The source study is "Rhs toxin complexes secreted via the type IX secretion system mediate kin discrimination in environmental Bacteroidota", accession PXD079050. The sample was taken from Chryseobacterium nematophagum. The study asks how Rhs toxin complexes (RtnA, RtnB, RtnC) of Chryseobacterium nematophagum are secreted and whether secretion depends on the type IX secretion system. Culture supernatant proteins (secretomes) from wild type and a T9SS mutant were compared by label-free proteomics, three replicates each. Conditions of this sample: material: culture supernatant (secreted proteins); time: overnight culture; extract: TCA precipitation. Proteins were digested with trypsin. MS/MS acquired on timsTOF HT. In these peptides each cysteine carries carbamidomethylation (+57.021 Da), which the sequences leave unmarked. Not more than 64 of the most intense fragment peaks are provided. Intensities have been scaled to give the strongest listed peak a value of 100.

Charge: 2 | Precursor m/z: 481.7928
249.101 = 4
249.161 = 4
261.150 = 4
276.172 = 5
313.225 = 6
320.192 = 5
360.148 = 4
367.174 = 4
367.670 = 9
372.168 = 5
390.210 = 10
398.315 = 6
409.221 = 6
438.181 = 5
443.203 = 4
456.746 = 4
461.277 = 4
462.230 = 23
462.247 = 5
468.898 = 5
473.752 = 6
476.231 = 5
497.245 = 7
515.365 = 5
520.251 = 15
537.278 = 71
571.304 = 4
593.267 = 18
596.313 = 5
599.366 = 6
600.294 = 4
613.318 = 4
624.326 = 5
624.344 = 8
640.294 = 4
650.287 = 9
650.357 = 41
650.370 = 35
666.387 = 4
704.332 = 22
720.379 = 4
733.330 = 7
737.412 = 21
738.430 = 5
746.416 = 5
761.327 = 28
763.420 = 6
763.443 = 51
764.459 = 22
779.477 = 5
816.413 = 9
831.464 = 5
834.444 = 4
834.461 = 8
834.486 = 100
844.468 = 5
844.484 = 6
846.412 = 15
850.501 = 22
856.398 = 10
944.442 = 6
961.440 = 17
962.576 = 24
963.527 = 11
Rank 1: KALIFSQR
Chance of being right: 99%
Explained intensity: 41% | Bonds covered: 5 of 7 | Species: Chryseobacterium nematophagum
Peak annotations:
249.101 = 4 ?
249.161 = 4 ?
261.150 = 4 ?
276.172 = 5 ?
313.225 = 6 b3
320.192 = 5 ?
360.148 = 4 ?
367.174 = 4 ?
367.670 = 9 ?
372.168 = 5 ?
390.210 = 10 y3
398.315 = 6 ?
409.221 = 6 ?
438.181 = 5 ?
443.203 = 4 ?
456.746 = 4 ?
461.277 = 4 int. LIFS
462.230 = 23 ?
462.247 = 5 ?
468.898 = 5 ?
473.752 = 6 ?
476.231 = 5 ?
497.245 = 7 ?
515.365 = 5 ?
520.251 = 15 y4-NH3
537.278 = 71 y4
571.304 = 4 ?
593.267 = 18 ?
596.313 = 5 ?
599.366 = 6 ?
600.294 = 4 ?
613.318 = 4 ?
624.326 = 5 ?
624.344 = 8 ?
640.294 = 4 ?
650.287 = 9 ?
650.357 = 41 y5
650.370 = 35 ?
666.387 = 4 ?
704.332 = 22 ?
720.379 = 4 ?
733.330 = 7 ?
737.412 = 21 ?
738.430 = 5 ?
746.416 = 5 y6-NH3
761.327 = 28 ?
763.420 = 6 ?
763.443 = 51 y6
764.459 = 22 ?
779.477 = 5 ?
816.413 = 9 ?
831.464 = 5 ?
834.444 = 4 ?
834.461 = 8 ?
834.486 = 100 y7
844.468 = 5 ?
844.484 = 6 ?
846.412 = 15 ?
850.501 = 22 ?
856.398 = 10 ?
944.442 = 6 ?
961.440 = 17 ?
962.576 = 24 precursor
963.527 = 11 ?